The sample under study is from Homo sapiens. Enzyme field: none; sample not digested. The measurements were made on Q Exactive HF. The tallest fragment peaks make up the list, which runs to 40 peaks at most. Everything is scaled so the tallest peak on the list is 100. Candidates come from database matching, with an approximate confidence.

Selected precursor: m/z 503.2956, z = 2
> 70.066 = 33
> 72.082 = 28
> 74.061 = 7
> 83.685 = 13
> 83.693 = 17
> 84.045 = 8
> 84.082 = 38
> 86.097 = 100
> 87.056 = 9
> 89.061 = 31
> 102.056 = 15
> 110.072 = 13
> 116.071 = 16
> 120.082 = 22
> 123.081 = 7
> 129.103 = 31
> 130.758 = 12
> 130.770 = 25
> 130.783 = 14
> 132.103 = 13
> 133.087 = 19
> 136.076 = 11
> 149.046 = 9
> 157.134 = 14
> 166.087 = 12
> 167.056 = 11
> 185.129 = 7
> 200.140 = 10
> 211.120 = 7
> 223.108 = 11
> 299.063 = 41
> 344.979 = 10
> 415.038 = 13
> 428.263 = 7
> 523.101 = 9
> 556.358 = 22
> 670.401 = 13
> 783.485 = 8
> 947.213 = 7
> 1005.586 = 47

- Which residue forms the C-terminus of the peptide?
  The residue is phenylalanine (F).

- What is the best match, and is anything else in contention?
  ARSLKNLGF
Assignment confidence: 0.99

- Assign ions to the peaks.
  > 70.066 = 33 unknown
> 72.082 = 28 unknown
> 74.061 = 7 unknown
> 83.685 = 13 unknown
> 83.693 = 17 unknown
> 84.045 = 8 unknown
> 84.082 = 38 imm K-NH3
> 86.097 = 100 imm L/I
> 87.056 = 9 imm N
> 89.061 = 31 unknown
> 102.056 = 15 unknown
> 110.072 = 13 unknown
> 116.071 = 16 unknown
> 120.082 = 22 imm F
> 123.081 = 7 unknown
> 129.103 = 31 unknown
> 130.758 = 12 unknown
> 130.770 = 25 unknown
> 130.783 = 14 unknown
> 132.103 = 13 unknown
> 133.087 = 19 unknown
> 136.076 = 11 unknown
> 149.046 = 9 unknown
> 157.134 = 14 unknown
> 166.087 = 12 y1
> 167.056 = 11 unknown
> 185.129 = 7 unknown
> 200.140 = 10 unknown
> 211.120 = 7 b2-NH3
> 223.108 = 11 y2
> 299.063 = 41 unknown
> 344.979 = 10 unknown
> 415.038 = 13 unknown
> 428.263 = 7 b4
> 523.101 = 9 unknown
> 556.358 = 22 b5
> 670.401 = 13 b6
> 783.485 = 8 b7
> 947.213 = 7 unknown
> 1005.586 = 47 precursor

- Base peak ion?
  The signal at m/z 86.097 is annotated imm L/I: the immonium ion of leucine or isoleucine.

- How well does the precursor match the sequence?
  Theoretical m/z = 503.2956, thus error = -0.1 ppm.

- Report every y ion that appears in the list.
  y1 and y2.

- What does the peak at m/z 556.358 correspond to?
  m/z 556.358 is labelled b5, which refers to the first 5 residues (ARSLK), charge 1+.